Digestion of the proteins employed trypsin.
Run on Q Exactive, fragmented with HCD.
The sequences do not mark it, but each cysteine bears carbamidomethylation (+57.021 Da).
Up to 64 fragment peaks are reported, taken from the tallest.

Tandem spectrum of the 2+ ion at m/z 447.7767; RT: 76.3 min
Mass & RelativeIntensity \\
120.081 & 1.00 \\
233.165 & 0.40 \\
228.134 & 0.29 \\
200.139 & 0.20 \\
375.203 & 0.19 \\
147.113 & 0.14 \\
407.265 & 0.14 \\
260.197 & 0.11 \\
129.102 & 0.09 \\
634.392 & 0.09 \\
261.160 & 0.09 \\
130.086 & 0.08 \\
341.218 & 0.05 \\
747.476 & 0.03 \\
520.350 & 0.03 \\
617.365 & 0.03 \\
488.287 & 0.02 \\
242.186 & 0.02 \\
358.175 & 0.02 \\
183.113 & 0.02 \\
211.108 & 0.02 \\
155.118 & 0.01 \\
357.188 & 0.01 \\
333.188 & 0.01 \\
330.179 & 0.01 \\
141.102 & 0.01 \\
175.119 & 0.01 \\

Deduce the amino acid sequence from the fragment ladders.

The uncharged mass of the precursor at m/z 447.7767 (2+) is 893.539 Da.

y ladder (C-terminus first), start = water + proton (19.018):
y1 147.113: +128.095 = K
y2 260.197: +113.084 = L/I
y3 407.265: +147.068 = F
y4 520.350: +113.085 = L/I
y5 634.392: +114.042 = N
y6 747.476: +113.084 = L/I
The whole peptide (MH+) lies 147.07 above the last y ion, matching F

b ladder, starting at 1.007 for a proton, read from the N-terminus:
b2 261.160: +260.153 = a gap that may be F + L/I (this step gives no order)
b3 375.203: +114.043 = N
b4 488.287: +113.084 = L/I
From the last b ion up to MH+ less water: 388.25 = a stretch of undetermined residues

The matched peptide reads FINIFLK and has a calculated mass of 893.537 Da. The masses do not tell L from I, so that choice is not read from the ladders.

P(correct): 0.99
Peak annotations:
immonium F: 120.081
y1-H2O: 129.102
y1-NH3: 130.086
y1: 147.113
int(IN-CO): 200.139
int(IN): 228.134
a2: 233.165
y2-H2O: 242.186
y2: 260.197
b2: 261.160
int(INI): 341.218
b3-H2O: 357.188
b3-NH3: 358.175
b3: 375.203
y3: 407.265
b4: 488.287
y4: 520.350
y5-NH3: 617.365
y5: 634.392
y6: 747.476